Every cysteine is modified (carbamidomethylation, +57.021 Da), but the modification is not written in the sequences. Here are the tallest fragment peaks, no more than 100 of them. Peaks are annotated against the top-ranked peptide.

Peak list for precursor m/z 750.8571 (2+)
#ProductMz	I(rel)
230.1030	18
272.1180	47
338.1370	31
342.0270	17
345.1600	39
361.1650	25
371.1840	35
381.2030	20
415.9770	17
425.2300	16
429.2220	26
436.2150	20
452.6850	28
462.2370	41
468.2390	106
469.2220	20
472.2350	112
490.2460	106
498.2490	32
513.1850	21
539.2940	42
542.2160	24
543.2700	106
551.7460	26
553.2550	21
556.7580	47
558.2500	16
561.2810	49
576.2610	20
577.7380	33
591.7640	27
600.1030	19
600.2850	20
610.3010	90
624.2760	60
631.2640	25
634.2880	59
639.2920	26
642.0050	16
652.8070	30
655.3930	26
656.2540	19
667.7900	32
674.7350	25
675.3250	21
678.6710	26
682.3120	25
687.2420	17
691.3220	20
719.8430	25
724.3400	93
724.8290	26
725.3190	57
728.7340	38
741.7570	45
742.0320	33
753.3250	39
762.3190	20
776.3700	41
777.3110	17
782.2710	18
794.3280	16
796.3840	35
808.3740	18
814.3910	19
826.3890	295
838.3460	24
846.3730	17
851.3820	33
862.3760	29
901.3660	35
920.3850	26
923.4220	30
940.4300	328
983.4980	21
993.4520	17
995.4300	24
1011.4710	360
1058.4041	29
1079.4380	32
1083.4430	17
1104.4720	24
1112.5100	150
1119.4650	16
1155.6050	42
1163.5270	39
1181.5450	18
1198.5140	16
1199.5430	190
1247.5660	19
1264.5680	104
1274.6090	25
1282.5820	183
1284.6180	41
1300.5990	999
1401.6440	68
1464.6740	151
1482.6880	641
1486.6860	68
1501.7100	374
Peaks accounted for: 381.2030 y3 | 468.2390 y4 | 826.3890 y8 | 940.4300 y9 | 1011.4710 y10 | 1112.5100 y11 | 556.7580 y11++ | 1199.5430 y12 | 600.2850 y12++ | 1300.5990 y13 | 490.2460 b5 | 561.2810 b6 | 675.3250 b7 | 776.3700 b8 | 808.3740 y8-H2O | 993.4520 y10-H2O | 1181.5450 y12-H2O | 591.7640 y12-NH3++ | 1282.5820 y13-H2O | 691.3220 y14-H2O++ | 371.1840 b4-H2O | 472.2350 b5-H2O | 543.2700 b6-H2O
ID: TVTSTANTDAASYAK (confidence 0.99)
PTMs: none
Elemental formula: C62H101N17O26
Theoretical neutral mass: 1499.7104 Da
Matched intensity: 48%
Bonds covered: 9 of 14
Neutral mass: 1499.700 Da
Termini: one end was not made by the enzyme
Order taken from the database: T1-V2, D9-A11, Y13-K15

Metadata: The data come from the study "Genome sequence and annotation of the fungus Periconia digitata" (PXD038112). Material from Periconia digitata was analysed. Sample details: strain: Y3 (CNCM I-4278); material: mycelium. For digestion, trypsin was used. Data acquired on timsTOF Pro.